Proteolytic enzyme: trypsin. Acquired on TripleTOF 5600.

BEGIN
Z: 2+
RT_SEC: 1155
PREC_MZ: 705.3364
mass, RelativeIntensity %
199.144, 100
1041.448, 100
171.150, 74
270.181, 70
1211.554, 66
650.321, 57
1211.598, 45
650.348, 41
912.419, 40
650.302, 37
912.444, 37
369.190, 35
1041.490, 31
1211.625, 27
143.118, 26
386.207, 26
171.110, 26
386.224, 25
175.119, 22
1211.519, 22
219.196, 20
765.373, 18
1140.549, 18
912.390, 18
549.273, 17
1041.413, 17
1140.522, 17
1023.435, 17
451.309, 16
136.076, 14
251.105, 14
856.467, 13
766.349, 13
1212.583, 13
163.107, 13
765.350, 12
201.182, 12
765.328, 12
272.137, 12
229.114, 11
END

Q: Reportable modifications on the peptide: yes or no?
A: No modifications to list.

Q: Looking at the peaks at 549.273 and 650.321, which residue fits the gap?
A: Spacing 101.048 -> threonine (T), residue mass 101.048.

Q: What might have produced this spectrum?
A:
* VVAVEFDTYPNR (99%)

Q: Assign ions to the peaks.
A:
imm Y: 136.076
internal VA-CO: 143.118
internal VA: 171.110
a2: 171.150
y1: 175.119
b2: 199.144
internal VE: 229.114
b3: 270.181
y2-NH3: 272.137
y3-NH3: 369.190
y3: 386.207
y4: 549.273
y5: 650.321
y6: 765.350
y7: 912.419
y8-H2O: 1023.435
y8: 1041.448
y9: 1140.522
y10: 1211.554

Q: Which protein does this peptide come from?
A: Legume lectin domain-containing protein (Ahy_A07g036504, A0A445CGB9), residues 122 to 133 (not unique: other genes encoding it, 1).